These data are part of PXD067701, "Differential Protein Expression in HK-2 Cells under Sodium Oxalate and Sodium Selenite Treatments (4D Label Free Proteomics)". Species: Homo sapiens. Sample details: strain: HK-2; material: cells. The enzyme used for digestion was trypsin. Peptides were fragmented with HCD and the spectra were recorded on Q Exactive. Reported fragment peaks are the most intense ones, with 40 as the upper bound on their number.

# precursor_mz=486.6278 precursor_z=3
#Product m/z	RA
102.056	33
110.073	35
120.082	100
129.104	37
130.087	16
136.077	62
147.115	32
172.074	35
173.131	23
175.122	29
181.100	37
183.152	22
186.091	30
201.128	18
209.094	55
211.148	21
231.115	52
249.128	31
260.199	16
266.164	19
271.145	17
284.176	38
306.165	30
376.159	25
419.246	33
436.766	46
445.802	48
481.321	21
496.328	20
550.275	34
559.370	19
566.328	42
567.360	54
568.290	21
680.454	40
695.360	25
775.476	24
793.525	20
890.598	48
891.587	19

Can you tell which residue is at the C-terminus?
Lysine (K)

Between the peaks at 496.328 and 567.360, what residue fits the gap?
The two peaks differ by 71.032; this matches alanine (A), residue mass 71.037.

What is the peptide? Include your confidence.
{"EPVGNAPLLALVHK": "99%"}

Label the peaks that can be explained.
y1 (147.12), y2 (284.18), y4 (496.33), y5 (567.36), y6 (680.45), y7 (793.53), y8 (890.60), y8(2+) (445.80), y9(2+) (481.32), b6 (568.29), y1-18 (129.10), y1-17 (130.09), y2-18 (266.16), b2-18 (209.09), b6-18 (550.28), a1 (102.06), int VGN (271.15), immonium H (110.07)